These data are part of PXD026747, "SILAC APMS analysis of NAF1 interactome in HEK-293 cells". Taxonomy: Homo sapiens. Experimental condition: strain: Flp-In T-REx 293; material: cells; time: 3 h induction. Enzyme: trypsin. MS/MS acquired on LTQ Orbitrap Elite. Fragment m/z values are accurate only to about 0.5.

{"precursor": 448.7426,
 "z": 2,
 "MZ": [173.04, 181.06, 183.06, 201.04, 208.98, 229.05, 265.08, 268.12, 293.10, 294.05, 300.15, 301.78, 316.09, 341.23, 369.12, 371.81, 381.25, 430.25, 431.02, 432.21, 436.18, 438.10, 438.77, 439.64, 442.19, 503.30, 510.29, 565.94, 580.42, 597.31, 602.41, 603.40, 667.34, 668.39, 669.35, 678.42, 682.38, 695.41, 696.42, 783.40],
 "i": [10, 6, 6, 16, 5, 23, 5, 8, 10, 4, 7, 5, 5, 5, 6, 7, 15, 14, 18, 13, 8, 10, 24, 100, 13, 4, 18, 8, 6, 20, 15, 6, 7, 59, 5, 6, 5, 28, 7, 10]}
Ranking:
1. LDASESLR(+6.02) | 99%
Modified residues: a heavy SILAC label on R8 | Chemical formula: C30[13C]6H63N11O15 | Calculated mass: 895.4706 Da | Precursor error: +0.0 ppm | Matched intensity: 52% | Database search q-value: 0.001 | Protein: Clathrin heavy chain 1 (CLTC, Q00610) | Position in protein: 1613-1620 | Measured neutral mass: 895.471 Da | Order not fixed by the main ion series: S6-L7
Labelled peaks:
439.64 prec-H2O++
668.39 y6
229.05 b2
597.31 y5
510.29 y4
201.04 a2
381.25 y3
783.40 y7
300.15 b3
369.12 b4-H2O
181.06 y1
669.35 y6 13C